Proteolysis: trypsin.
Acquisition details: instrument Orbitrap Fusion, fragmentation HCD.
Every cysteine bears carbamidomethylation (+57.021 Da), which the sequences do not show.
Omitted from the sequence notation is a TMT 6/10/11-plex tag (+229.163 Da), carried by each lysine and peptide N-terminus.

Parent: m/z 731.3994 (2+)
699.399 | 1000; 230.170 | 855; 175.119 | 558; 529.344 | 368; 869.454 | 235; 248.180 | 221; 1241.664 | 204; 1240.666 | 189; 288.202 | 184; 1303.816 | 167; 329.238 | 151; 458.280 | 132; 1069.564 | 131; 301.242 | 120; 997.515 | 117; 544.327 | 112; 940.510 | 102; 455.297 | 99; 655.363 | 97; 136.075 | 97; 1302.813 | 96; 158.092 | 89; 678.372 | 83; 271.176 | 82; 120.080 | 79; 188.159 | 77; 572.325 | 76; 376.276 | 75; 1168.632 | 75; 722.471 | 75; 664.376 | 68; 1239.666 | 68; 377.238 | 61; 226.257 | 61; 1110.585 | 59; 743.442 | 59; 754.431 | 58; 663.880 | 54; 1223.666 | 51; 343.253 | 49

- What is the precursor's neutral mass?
  By the relation M = (m/z − 1.00728) × 2, M is 1460.784 Da.

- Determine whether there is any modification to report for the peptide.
  Yes, the following: oxidation on M4.

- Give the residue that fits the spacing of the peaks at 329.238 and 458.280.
  Gap of 129.042 observed, consistent with residue mass 129.043 for glutamate (E).

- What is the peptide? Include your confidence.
  VENM(+15.99)VDQLLR
How sure: firm

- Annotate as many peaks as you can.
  [(699.399, "prec-CH4SO^2+"), (230.170, "tag ion"), (175.119, "y1"), (529.344, "y4"), (869.454, "b6-CH4SO"), (288.202, "y2"), (329.238, "b1"), (458.280, "b2"), (1069.564, "y9-CH4SO"), (301.242, "a1"), (997.515, "b7-CH4SO"), (544.327, "a3"), (655.363, "b4-CH4SO"), (158.092, "y1-NH3"), (271.176, "y2-NH3"), (572.325, "b3"), (743.442, "y6"), (754.431, "b5-CH4SO")]